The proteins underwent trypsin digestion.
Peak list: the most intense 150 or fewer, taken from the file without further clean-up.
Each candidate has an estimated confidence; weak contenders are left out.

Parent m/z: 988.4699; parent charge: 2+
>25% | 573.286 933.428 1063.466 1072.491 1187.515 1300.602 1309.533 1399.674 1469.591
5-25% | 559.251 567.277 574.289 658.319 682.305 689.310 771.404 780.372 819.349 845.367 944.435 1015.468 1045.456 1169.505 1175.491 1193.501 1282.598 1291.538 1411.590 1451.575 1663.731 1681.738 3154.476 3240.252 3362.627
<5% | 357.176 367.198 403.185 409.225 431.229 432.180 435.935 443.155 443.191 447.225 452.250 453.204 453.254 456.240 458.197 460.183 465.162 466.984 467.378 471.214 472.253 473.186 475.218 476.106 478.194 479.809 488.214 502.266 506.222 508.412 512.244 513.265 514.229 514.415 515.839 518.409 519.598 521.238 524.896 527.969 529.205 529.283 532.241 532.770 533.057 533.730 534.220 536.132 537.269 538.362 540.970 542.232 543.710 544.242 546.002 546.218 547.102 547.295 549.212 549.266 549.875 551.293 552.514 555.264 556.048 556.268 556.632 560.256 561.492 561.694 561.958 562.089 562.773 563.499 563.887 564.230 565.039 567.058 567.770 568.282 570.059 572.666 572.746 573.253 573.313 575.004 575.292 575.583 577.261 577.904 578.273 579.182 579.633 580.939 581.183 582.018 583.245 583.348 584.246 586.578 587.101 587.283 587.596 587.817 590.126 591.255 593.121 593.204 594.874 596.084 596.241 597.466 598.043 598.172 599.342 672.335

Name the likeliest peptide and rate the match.
GYGAEVVLN(deam)GAVYDDAYAK
Probability correct: 99%

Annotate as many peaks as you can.
357.176 = GAEV internal, 452.250 = y4, 453.254 = y4 13C, 460.183 = b5-H2O, 465.162 = YDDA internal, 478.194 = b5, 549.266 = y5-H2O, 559.251 = b6-H2O, 560.256 = b6-H2O 13C, 567.277 = y5, 568.282 = y5 13C, 577.261 = b6, 658.319 = b7-H2O, 682.305 = y6, 771.404 = b8-H2O, 845.367 = y7, 944.435 = y8, 1015.468 = y9, 1072.491 = y10, 1169.505 = y11-H2O, 1187.515 = y11, 1282.598 = y12-H2O, 1300.602 = y12, 1399.674 = y13

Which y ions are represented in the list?
y4, y5, y6, y7, y8, y9, y10, y11, y12 and y13.

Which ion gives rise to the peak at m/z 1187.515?
Identity of m/z 1187.515: y11 - the last 11 residues (NGAVYDDAYAK), charge 1+.

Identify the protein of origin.
L-threonine dehydratase catabolic TdcB (tdcB, Q182J9), residues 114 to 132.